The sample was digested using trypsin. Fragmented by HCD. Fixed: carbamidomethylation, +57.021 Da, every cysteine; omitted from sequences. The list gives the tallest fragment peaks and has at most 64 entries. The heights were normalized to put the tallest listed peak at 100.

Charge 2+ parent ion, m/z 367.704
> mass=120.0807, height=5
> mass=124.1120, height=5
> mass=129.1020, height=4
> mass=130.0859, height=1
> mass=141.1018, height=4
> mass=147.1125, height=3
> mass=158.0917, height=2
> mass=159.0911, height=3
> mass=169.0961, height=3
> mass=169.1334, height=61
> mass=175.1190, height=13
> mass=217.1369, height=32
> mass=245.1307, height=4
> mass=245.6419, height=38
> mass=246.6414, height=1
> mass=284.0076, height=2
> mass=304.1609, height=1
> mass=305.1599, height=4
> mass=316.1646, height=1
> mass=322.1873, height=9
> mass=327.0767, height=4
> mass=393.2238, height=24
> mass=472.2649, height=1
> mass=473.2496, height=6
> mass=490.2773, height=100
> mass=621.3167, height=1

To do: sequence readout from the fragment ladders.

Precursor m/z 367.704, charge 2+, neutral mass 733.393 Da.

From the C-terminus, the y series, with water plus one proton (19.018) as its origin:
y1 175.1190: +156.1012 = R
y2 322.1873: +147.0683 = F
y3 393.2238: +71.0365 = A
y4 490.2773: +97.0535 = P
y5 621.3167: +131.0394 = M
End of the y ladder to MH+: 113.08 = L/I

Assigned peptide LMPAFR, theoretical mass 733.395 Da. Note that the steps do not separate L from I.

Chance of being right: 0.99
Fragment ions:
- 120.0807: Imm-F
- 141.1018: int PA-CO
- 158.0917: y1-NH3
- 169.0961: int PA
- 175.1190: y1
- 217.1369: a2
- 245.1307: b2
- 245.6419: y4²⁺
- 305.1599: y2-NH3
- 316.1646: int PAF
- 322.1873: y2
- 393.2238: y3
- 472.2649: y4-H2O
- 473.2496: y4-NH3
- 490.2773: y4
- 621.3167: y5